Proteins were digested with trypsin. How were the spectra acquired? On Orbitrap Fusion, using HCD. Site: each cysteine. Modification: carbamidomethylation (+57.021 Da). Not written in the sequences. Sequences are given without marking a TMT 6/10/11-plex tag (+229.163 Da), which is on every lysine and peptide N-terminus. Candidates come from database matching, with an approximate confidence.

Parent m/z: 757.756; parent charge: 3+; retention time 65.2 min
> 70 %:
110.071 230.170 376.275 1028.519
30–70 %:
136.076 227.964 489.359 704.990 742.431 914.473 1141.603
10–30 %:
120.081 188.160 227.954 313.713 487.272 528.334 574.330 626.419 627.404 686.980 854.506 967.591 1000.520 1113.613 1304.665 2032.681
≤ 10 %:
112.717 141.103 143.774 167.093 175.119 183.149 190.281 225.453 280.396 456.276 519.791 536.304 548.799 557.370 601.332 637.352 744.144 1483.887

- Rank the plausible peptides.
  {"LGQVDGDNIYINNHLK": "firm"}

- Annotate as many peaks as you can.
  1028.519: b8+, 230.170: tag ion, 110.071: immonium H, 376.275: y1+, 136.076: immonium Y, 489.359: y2+, 742.431: b5+, 914.473: b7+, 1141.603: b9+, 854.506: y5+, 528.334: b3+, 627.404: b4+, 313.713: y3++, 967.591: y6+, 626.419: y3+, 1113.613: a9+, 1000.520: a8+, 1304.665: b10+

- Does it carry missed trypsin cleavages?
  There are none.

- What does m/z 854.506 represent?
  Ion: y5+. m/z: 854.506. Corresponds to the last 5 residues (NNHLK), charge 1+.

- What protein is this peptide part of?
  Transmembrane 9 superfamily member (TM9SF4, Q9V3N6), residues 165 to 180.